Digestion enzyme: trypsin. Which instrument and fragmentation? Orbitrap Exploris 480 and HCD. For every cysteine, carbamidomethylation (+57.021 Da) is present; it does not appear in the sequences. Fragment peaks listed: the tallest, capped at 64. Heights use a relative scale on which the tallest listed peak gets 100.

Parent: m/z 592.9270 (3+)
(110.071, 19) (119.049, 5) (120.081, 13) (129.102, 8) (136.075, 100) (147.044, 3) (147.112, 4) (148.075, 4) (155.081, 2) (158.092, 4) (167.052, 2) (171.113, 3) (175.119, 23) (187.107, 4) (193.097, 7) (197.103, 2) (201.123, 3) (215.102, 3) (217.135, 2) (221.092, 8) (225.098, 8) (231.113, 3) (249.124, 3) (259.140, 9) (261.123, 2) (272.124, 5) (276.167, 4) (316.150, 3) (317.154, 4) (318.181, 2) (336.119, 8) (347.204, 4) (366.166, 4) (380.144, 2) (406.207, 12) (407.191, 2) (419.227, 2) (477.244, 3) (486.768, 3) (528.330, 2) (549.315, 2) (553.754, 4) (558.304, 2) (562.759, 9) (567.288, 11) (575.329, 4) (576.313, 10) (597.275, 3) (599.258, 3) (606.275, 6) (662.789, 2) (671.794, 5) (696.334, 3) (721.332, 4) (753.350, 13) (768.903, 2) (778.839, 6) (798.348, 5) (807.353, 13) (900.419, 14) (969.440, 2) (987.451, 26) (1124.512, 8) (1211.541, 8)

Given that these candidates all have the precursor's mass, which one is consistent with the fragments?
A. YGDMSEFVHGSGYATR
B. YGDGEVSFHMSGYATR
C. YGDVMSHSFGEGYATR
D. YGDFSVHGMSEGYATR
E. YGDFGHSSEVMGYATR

The answer is C.

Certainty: secure, 99%
Peak annotations: 110.071 is Imm-H, 120.081 is Imm-F, 136.075 is Imm-Y, 158.092 is y1-NH3+, 175.119 is y1+, 187.107 is internal DV-CO, 193.097 is a2+, 197.103 is internal SH-CO, 215.102 is internal DV, 221.092 is b2+, 225.098 is internal SH, 259.140 is y2-NH3+, 272.124 is internal GDV, 276.167 is y2+, 336.119 is b3+, 347.204 is y3+, 553.754 is y10-H2O++, 562.759 is y10++, 567.288 is y5+, 597.275 is y11-H2O++, 606.275 is y11++, 662.789 is y12-H2O++, 671.794 is y12++, 696.334 is y6+, 721.332 is y13++, 753.350 is y7+, 778.839 is y14++, 798.348 is y15-H2O++, 807.353 is y15++, 900.419 is y8+, 969.440 is y9-H2O+, 987.451 is y9+, 1124.512 is y10+, 1211.541 is y11+